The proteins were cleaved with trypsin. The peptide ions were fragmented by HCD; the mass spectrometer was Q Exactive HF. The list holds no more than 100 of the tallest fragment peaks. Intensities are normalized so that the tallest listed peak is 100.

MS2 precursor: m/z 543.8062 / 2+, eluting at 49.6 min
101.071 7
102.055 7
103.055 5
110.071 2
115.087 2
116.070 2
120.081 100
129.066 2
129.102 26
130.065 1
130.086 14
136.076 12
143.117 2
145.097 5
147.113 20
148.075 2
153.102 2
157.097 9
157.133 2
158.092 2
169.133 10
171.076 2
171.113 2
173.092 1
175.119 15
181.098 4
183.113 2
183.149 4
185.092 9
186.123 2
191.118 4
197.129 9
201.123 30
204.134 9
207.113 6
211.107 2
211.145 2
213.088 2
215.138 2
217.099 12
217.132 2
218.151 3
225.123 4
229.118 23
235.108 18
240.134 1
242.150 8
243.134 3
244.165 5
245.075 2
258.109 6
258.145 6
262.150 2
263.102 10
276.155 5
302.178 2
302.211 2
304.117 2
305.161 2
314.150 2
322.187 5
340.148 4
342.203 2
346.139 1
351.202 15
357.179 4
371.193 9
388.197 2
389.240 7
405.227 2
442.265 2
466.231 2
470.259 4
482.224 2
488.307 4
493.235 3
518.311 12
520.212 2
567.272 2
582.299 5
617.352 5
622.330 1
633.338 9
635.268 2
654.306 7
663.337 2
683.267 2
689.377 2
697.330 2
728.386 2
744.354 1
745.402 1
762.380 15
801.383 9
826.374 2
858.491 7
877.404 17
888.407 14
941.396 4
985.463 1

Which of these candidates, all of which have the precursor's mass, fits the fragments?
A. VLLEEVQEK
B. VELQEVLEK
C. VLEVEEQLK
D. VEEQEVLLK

B, namely VELQEVLEK.

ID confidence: confident
What each peak is: imm(Q) 101.071, imm(E) 102.055, y1-H2O 129.102, y1-NH3 130.086, y1 147.113, a2 201.123, b2-H2O 211.107, b2 229.118, y2-H2O 258.145, y2 276.155, b3 342.203, internal QEV 357.179, internal ELQ 371.193, y3 389.240, a4 442.265, b4 470.259, y4 488.307, y5 617.352, y6-NH3 728.386, y6 745.402, y7 858.491
Probably mixed in: VPSFSTDFGK [z=2] - b2 197.129, y2 204.134, y3 351.202, y4 466.231, y5 567.272, y6 654.306, y8 888.407, y9 985.463